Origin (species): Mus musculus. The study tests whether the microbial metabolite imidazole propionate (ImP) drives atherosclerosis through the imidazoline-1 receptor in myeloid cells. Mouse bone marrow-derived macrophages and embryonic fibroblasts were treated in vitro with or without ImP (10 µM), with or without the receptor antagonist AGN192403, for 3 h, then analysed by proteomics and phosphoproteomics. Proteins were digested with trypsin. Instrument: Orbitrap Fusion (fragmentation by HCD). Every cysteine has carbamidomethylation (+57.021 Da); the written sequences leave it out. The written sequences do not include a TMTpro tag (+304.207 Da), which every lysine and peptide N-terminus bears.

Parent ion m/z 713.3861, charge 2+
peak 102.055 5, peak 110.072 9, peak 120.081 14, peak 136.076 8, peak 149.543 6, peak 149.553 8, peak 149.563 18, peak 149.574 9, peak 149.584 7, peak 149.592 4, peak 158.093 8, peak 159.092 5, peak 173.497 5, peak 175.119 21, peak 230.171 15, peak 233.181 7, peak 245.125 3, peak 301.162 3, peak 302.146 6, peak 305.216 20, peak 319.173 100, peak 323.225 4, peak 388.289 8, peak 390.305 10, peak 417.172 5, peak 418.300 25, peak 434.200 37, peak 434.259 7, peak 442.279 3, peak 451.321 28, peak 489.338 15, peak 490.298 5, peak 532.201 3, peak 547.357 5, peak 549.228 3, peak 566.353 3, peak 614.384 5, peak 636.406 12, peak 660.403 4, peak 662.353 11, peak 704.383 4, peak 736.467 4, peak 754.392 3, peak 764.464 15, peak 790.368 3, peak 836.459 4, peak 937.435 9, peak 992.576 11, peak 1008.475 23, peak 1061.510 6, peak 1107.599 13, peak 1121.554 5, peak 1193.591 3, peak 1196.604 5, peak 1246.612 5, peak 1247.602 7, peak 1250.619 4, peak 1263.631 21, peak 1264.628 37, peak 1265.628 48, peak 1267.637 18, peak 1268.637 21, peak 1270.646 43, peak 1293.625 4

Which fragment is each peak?
y1 +R	175.119
y3 +GS	319.173
y4 +D	434.200
y5 +D	549.228
y7 +QL	790.368
y8 +F	937.435
y9 +A	1008.475
b1 +I	418.300
b2 +A	489.338
b3 +F	636.406
b4 +Q	764.464
b6 +LD	992.576
b7 +D	1107.599
y1-NH3	158.093
y2-NH3	245.125
y3-H2O	301.162
y3-NH3	302.146
y4-NH3	417.172
y5-NH3	532.201
a1	390.305
a4	736.467
p-H2O 2+	704.383
imm(F)	120.081
tag ion	305.216

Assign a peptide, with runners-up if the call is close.
IAFQLDDGSR
How sure: very high
Close rivals: nothing close

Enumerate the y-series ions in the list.
y1, y3, y4, y5, y7, y8 and y9.